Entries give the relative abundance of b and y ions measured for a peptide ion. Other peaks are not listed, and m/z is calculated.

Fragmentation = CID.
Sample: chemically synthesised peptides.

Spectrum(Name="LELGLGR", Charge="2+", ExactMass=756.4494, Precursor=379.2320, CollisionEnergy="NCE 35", msms=[(175.119, 0.01, "y1"), (232.140, 0.05, "y2"), (243.134, 0.69, "b2"), (258.169, 0.02, "y5^2+"), (322.690, 0.01, "y6^2+"), (345.224, 0.03, "y3"), (356.218, 0.12, "b3"), (402.246, 0.29, "y4"), (413.239, 0.01, "b4"), (515.330, 1.00, "y5"), (526.324, 0.02, "b5"), (583.345, 0.01, "b6"), (644.373, 0.05, "y6")])

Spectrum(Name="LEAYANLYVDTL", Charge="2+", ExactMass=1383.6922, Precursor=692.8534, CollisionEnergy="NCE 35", msms=[(233.150, 0.05, "y2"), (243.134, 0.05, "b2"), (314.171, 0.03, "b3"), (348.177, 0.11, "y3"), (447.245, 0.12, "y4"), (477.234, 0.07, "b4"), (548.271, 0.09, "b5"), (610.308, 1.00, "y5"), (662.314, 0.25, "b6"), (723.392, 0.15, "y6"), (775.398, 0.54, "b7"), (837.435, 0.12, "y7"), (908.472, 0.07, "y8"), (938.462, 0.19, "b8"), (1037.530, 0.30, "b9"), (1071.536, 0.04, "y9"), (1142.573, 0.03, "y10"), (1152.557, 0.09, "b10"), (1253.605, 0.06, "b11"), (1271.615, 0.01, "y11")])

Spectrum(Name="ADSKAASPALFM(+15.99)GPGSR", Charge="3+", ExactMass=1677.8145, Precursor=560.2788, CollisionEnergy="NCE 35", msms=[(160.090, 0.01, "y3^2+"), (175.119, 0.01, "y1"), (187.071, 0.01, "b2"), (208.616, 0.02, "y4^2+"), (237.121, 0.01, "b5^2+"), (237.127, 0.01, "y5^2+"), (262.151, 0.02, "y2"), (274.103, 0.01, "b3"), (310.645, 0.08, "y6^2+"), (316.156, 0.01, "b7^2+"), (319.172, 0.01, "y3"), (364.682, 0.04, "b8^2+"), (384.179, 0.46, "y7^2+"), (400.201, 0.09, "b9^2+"), (402.198, 0.03, "b4"), (416.225, 0.28, "y4"), (440.721, 0.27, "y8^2+"), (456.743, 0.39, "b10^2+"), (473.235, 1.00, "b5"), (473.247, 1.00, "y5"), (476.239, 0.01, "y9^2+"), (524.766, 0.21, "y10^2+"), (530.277, 0.50, "b11^2+"), (544.273, 0.15, "b6"), (568.282, 0.10, "y11^2+"), (603.795, 0.97, "b12^2+"), (603.800, 0.97, "y12^2+"), (620.282, 0.55, "y6"), (631.305, 0.12, "b7"), (632.306, 0.34, "b13^2+"), (639.319, 0.02, "y13^2+"), (680.832, 0.03, "b14^2+"), (703.366, 0.01, "y14^2+"), (709.343, 0.10, "b15^2+"), (728.357, 0.01, "b8"), (746.882, 0.08, "y15^2+"), (752.859, 0.07, "b16^2+"), (767.350, 0.52, "y7"), (799.394, 0.31, "b9"), (804.396, 0.01, "y16^2+"), (880.435, 0.08, "y8"), (912.479, 0.32, "b10"), (951.472, 0.01, "y9"), (1048.524, 0.01, "y10"), (1059.547, 0.04, "b11"), (1135.556, 0.01, "y11"), (1206.582, 0.01, "b12"), (1206.594, 0.01, "y12"), (1263.604, 0.02, "b13")])

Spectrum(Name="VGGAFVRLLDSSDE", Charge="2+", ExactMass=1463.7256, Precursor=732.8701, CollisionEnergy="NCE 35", msms=[(214.119, 0.01, "b3"), (263.087, 0.07, "y2"), (285.156, 0.02, "b4"), (344.200, 0.01, "b7^2+"), (350.119, 0.07, "y3"), (400.742, 0.01, "b8^2+"), (432.224, 0.06, "b5"), (437.151, 0.10, "y4"), (457.285, 0.01, "b9^2+"), (514.798, 0.02, "b10^2+"), (517.262, 0.01, "y9^2+"), (531.293, 0.07, "b6"), (552.178, 0.30, "y5"), (558.314, 0.02, "b11^2+"), (590.796, 0.01, "y10^2+"), (601.830, 0.02, "b12^2+"), (626.314, 0.01, "y11^2+"), (654.825, 0.02, "y12^2+"), (659.344, 0.24, "b13^2+"), (665.262, 0.08, "y6"), (683.336, 0.02, "y13^2+"), (687.394, 0.10, "b7"), (778.346, 0.07, "y7"), (800.478, 0.15, "b8"), (913.562, 1.00, "b9"), (934.448, 0.19, "y8"), (1028.589, 0.40, "b10"), (1033.516, 0.18, "y9"), (1115.621, 0.17, "b11"), (1180.584, 0.11, "y10"), (1202.653, 0.12, "b12"), (1251.622, 0.01, "y11"), (1308.643, 0.01, "y12"), (1317.680, 0.03, "b13"), (1365.664, 0.01, "y13")])

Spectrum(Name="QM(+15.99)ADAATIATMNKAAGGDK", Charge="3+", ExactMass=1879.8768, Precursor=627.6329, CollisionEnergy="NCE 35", msms=[(224.114, 0.01, "y5^2+"), (262.140, 0.04, "y2"), (276.101, 0.07, "b2"), (319.161, 0.02, "y3"), (323.680, 0.02, "y7^2+"), (347.138, 0.05, "b3"), (376.183, 0.05, "y4"), (380.701, 0.04, "y8^2+"), (446.221, 0.16, "y9^2+"), (447.220, 0.11, "y5"), (462.165, 0.12, "b4"), (496.745, 0.20, "y10^2+"), (518.257, 0.29, "y6"), (532.264, 0.43, "y11^2+"), (533.202, 0.14, "b5"), (588.806, 0.56, "y12^2+"), (604.240, 0.44, "b6"), (639.330, 0.62, "y13^2+"), (646.352, 0.14, "y7"), (674.848, 0.59, "y14^2+"), (682.321, 0.14, "b13^2+"), (705.287, 0.16, "b7"), (710.367, 0.81, "y15^2+"), (717.839, 0.55, "b14^2+"), (753.358, 0.16, "b15^2+"), (760.395, 0.25, "y8"), (767.880, 0.64, "y16^2+"), (781.869, 0.15, "b16^2+"), (803.399, 1.00, "y17^2+"), (810.379, 0.38, "b17^2+"), (818.371, 0.32, "b8"), (867.893, 0.33, "b18^2+"), (876.916, 0.22, "y18^2+"), (889.408, 0.07, "b9"), (891.435, 0.31, "y9"), (990.456, 0.03, "b10"), (992.483, 0.11, "y10"), (1063.520, 0.06, "y11"), (1121.497, 0.01, "b11"), (1277.652, 0.01, "y13")])

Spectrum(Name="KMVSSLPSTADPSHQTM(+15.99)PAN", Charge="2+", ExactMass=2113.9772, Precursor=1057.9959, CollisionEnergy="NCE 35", msms=[(301.151, 0.01, "y3"), (359.211, 0.02, "b3"), (446.243, 0.02, "b4"), (448.186, 0.01, "y4"), (533.275, 0.03, "b5"), (549.234, 0.01, "y5"), (557.235, 0.01, "y10^2+"), (559.282, 0.01, "b11^2+"), (592.754, 0.01, "y11^2+"), (643.278, 0.01, "y12^2+"), (646.359, 0.39, "b6"), (651.324, 0.01, "b13^2+"), (677.292, 0.01, "y6"), (719.853, 0.01, "b14^2+"), (735.320, 0.01, "y14^2+"), (743.412, 0.02, "b7"), (783.883, 0.03, "b15^2+"), (791.862, 0.01, "y15^2+"), (814.351, 0.05, "y7"), (830.444, 0.05, "b8"), (834.406, 0.02, "b16^2+"), (901.383, 0.02, "y8"), (907.924, 0.51, "b17^2+"), (928.428, 0.03, "y18^2+"), (931.492, 0.05, "b9"), (956.451, 0.03, "b18^2+"), (991.969, 0.47, "b19^2+"), (993.948, 0.05, "y19^2+"), (998.436, 0.65, "y9"), (1002.529, 0.13, "b10"), (1113.463, 0.07, "y10"), (1117.556, 1.00, "b11"), (1184.500, 0.04, "y11"), (1214.609, 0.01, "b12"), (1285.548, 0.03, "y12"), (1301.641, 0.03, "b13"), (1372.580, 0.02, "y13"), (1438.699, 0.10, "b14"), (1469.633, 0.44, "y14"), (1566.758, 0.07, "b15"), (1582.717, 0.02, "y15"), (1667.806, 0.04, "b16"), (1669.749, 0.02, "y16"), (1756.781, 0.03, "y17"), (1814.841, 0.08, "b17"), (1855.849, 0.01, "y18")])

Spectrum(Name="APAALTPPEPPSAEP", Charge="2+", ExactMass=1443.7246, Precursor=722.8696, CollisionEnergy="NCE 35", msms=[(240.134, 0.03, "b3"), (245.113, 0.02, "y2"), (311.171, 0.05, "b4"), (316.150, 0.01, "y3"), (403.182, 0.01, "y4"), (424.255, 0.12, "b5"), (500.235, 0.03, "y5"), (525.303, 0.84, "b6"), (597.288, 0.63, "y6"), (622.356, 0.03, "b7"), (719.409, 0.01, "b8"), (726.330, 0.01, "y7"), (823.383, 0.03, "y8"), (848.451, 1.00, "b9"), (920.436, 0.95, "y9"), (945.504, 0.04, "b10"), (1021.484, 0.13, "y10"), (1042.557, 0.01, "b11"), (1129.589, 0.01, "b12"), (1134.568, 0.07, "y11"), (1200.626, 0.26, "b13"), (1205.605, 0.02, "y12"), (1329.668, 0.12, "b14")])